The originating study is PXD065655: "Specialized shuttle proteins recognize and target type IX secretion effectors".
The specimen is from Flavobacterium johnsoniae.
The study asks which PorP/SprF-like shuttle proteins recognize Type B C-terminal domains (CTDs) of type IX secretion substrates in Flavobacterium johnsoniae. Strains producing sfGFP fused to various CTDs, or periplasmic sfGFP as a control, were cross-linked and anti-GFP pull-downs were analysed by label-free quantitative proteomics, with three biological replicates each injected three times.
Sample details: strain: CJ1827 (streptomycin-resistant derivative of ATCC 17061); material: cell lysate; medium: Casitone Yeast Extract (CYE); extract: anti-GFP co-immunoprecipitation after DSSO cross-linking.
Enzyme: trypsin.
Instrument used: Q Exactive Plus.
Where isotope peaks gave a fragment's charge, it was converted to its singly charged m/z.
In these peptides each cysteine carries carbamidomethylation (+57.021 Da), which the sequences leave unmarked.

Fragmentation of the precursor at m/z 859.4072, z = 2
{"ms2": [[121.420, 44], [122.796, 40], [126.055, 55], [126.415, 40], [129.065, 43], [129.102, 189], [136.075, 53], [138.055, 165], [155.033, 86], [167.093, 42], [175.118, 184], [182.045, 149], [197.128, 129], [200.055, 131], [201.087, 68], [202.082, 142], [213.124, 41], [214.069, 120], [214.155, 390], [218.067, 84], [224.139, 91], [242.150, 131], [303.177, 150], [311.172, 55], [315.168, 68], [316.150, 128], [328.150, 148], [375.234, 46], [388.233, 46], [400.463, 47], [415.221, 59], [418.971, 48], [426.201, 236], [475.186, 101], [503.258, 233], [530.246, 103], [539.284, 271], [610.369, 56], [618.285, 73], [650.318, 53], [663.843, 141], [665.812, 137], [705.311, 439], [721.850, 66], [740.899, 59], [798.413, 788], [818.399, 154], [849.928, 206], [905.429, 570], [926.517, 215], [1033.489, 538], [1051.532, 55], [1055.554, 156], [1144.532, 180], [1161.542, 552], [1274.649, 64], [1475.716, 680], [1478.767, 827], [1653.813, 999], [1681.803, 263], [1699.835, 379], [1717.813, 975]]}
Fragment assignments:
| m/z | ion |
|---|---|
| 175.12 | y(1) |
| 375.23 | y(3) |
| 798.41 | y(6) |
| 926.52 | y(7) |
| 1055.55 | y(8) |
| 213.12 | b(2) |
| 328.15 | b(3) |
| 475.19 | b(4) |
| 1717.81 | prec |
| 136.08 | imm. Y |
First choice: (+27.99)-ALDM(+15.99)STEKPYYVTR
P(correct): 40%
Measured neutral mass: 1716.800 Da